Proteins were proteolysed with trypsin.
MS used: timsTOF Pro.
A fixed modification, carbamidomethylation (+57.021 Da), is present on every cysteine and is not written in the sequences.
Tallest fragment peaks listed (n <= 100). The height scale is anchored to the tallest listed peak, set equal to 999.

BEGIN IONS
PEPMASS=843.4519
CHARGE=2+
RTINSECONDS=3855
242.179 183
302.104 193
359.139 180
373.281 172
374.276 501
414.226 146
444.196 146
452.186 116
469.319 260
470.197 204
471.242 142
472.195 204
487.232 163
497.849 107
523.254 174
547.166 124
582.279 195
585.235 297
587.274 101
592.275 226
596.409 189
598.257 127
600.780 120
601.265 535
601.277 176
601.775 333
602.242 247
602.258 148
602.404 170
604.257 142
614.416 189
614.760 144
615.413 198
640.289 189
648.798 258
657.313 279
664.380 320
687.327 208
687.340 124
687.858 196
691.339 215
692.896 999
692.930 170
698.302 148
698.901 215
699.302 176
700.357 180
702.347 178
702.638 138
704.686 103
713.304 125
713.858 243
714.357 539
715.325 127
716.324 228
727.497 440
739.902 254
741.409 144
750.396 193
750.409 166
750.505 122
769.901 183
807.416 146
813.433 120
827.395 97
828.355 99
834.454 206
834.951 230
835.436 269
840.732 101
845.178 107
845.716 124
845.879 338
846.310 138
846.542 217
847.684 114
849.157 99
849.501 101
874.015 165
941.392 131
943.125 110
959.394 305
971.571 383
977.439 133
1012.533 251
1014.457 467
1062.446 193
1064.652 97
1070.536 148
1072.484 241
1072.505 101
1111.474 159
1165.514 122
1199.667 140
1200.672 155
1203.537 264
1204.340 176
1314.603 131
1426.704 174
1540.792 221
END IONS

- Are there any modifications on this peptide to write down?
  Negative.

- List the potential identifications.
  WDGKDLEDLQILIK (confident)

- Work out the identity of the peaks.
  692.90: y12^2
727.50: y6
971.57: y8
664.38: y11^2
959.39: b8
585.24: b5-NH3
657.31: b11^2
648.80: b11-NH3^2
713.86: b12^2
1072.48: b9
834.95: precursor-NH3^2
592.28: b10-NH3^2
834.45: precursor-H2O^2
470.20: b4-NH3
302.10: b2
614.42: y5
359.14: b3
601.28: b10^2 isotope
1426.70: b12
373.28: y3
750.41: y13^2
487.23: b4
1200.67: y10 isotope
602.26: b5
698.30: b6-NH3
741.41: y13-H2O^2
471.24: int(LEDL)
1199.67: y10
941.39: b8-H2O
715.33: b6
687.34: a6
600.78: b10^2

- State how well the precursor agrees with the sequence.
  -8.5 ppm, based on a calculated m/z of 843.4591.

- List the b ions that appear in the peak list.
  b2, b3, b4, b5, b6, b8, b9, b10, b11 and b12.

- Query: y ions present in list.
  y3, y5, y6, y8, y10, y11, y12 and y13.

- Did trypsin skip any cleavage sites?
  1 found, after K4.